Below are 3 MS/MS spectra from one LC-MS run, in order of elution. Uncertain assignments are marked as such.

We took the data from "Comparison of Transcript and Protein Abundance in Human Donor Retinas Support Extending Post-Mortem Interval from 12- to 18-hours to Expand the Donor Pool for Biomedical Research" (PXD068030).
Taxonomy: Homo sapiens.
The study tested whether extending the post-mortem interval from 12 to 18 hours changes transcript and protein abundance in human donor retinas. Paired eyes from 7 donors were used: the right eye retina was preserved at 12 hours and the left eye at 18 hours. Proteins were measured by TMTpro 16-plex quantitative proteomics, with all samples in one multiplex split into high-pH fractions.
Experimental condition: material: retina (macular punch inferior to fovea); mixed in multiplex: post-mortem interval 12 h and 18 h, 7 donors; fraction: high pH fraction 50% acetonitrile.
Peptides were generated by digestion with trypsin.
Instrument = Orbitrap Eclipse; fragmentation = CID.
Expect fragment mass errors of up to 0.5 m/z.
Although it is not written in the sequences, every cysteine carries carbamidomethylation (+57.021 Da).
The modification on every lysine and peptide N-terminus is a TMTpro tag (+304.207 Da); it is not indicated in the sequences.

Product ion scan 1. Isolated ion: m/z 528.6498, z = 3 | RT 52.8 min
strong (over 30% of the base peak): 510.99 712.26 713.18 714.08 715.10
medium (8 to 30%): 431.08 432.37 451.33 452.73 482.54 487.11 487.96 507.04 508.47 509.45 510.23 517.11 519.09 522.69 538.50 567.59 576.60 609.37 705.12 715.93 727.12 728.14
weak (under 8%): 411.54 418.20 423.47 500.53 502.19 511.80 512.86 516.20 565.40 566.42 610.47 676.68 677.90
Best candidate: no confident match

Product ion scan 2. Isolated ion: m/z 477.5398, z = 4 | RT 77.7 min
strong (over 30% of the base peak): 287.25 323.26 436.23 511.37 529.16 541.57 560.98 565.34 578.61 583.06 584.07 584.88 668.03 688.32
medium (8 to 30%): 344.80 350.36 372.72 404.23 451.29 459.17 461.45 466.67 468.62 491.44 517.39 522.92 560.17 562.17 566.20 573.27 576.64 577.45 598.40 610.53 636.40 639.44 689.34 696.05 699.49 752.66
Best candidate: VAGGVKEETRPR - less likely, 30%
Marked peaks: 529.16 y4 | 610.53 y7++ | 752.66 y11++ | 404.23 b1 | 560.98 b6++ | 578.61 b11+++ | 688.32 y9++ or b5

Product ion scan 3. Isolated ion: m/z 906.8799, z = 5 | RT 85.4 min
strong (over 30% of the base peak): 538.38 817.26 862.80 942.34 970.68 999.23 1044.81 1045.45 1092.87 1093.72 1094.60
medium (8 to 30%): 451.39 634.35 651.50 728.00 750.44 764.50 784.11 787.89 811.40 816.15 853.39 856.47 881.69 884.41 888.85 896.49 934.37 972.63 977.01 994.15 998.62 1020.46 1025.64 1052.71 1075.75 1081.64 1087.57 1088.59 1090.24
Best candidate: unassigned